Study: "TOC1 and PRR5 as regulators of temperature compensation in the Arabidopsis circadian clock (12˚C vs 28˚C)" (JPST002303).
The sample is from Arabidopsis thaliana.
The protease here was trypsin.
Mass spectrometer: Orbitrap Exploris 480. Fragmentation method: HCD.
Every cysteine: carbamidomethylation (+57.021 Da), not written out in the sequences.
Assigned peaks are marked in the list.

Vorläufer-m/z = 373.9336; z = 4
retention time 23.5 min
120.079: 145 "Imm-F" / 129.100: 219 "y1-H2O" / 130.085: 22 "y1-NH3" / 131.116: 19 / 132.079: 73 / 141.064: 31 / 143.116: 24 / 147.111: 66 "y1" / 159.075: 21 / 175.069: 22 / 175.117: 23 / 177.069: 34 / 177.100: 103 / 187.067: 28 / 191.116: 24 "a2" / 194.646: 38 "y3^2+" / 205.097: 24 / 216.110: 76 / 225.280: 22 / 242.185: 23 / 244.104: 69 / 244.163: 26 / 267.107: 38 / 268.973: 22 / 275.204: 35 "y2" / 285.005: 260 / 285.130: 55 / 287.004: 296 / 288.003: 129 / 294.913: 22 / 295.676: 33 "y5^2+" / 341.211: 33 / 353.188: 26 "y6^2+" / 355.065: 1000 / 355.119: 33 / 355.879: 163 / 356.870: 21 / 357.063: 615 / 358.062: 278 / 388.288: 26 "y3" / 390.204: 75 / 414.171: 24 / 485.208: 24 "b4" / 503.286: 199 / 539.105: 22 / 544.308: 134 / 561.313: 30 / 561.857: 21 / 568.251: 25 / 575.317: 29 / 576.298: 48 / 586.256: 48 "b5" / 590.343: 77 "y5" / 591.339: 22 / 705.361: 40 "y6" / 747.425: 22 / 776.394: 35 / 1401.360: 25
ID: AFHETMADSDLKK - highly likely, 90%
PTMs: none | Chemical formula: C64H101N17O22S | Monoisotopic mass: 1491.7028 Da | Cleavages seen: 7 of 12 | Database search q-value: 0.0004 | Taxon: Arabidopsis thaliana | Observed mass: 1491.705 Da | Order not fixed by the main ion series: A1-E4, M6-A7, S9-D10